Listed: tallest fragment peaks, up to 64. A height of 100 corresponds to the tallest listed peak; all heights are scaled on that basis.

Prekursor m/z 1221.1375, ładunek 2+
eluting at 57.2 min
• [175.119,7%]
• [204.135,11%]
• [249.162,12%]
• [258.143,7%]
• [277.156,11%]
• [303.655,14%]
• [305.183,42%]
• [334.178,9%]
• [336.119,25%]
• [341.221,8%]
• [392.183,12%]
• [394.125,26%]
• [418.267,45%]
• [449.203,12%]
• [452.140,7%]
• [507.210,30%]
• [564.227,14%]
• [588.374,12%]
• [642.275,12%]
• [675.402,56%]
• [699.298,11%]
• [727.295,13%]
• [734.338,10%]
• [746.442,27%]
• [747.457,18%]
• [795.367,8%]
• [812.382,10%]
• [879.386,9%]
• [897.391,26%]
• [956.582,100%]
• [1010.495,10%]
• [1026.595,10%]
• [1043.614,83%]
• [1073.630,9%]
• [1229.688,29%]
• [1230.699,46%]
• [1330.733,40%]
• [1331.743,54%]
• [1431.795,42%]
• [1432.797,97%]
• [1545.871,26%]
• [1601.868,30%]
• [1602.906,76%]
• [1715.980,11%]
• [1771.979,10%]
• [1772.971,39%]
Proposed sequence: LYDDYGLGLTTWSPLASGLLTGK 99%
Elemental formula: C113H173N25O35; Theoretical neutral mass: 2440.2526 Da; Precursor mass error: +3.2 ppm; Explained intensity: 61%; Bond coverage: 15 of 22; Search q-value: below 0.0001; Observed mass: 2440.260 Da; Order taken from the database: L1-Y2, Y5-G6, L7-L9, P14-L15, G18-L19, G22-K23
Peak assignments: y2 = 204.135, y3 = 305.183, y4 = 418.267, y6 = 588.374, y7 = 675.402, y8 = 746.442, y10 = 956.582, y11 = 1043.614, y12 = 1229.688, y13 = 1330.733, y14 = 1431.795, b2 = 277.156, b3 = 392.183, b4 = 507.210, b6 = 727.295, b9 = 1010.495, y11-NH3 = 1026.595, b8-H2O = 879.386, a2 = 249.162, a6 = 699.298, internal SGL = 258.143, internal YGL = 334.178, internal DYG = 336.119, internal GLGL = 341.221, internal YDD = 394.125, internal DYGL = 449.203, y13 M+1 = 1331.743

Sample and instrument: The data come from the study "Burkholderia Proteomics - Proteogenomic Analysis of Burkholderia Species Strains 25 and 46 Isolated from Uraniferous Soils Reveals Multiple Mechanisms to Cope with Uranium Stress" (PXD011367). The biological material was derived from Burkholderia sp. H5.7(2011). Conditions of this sample: strain: SRS-46; genome: SAMN08567954; material: cells; treatment: untreated (no uranium); dose: 0 µM uranium; time: 1 day; medium: 4 M medium with 0.04% yeast extract. The digesting enzyme was trypsin. Acquisition was done on Q Exactive.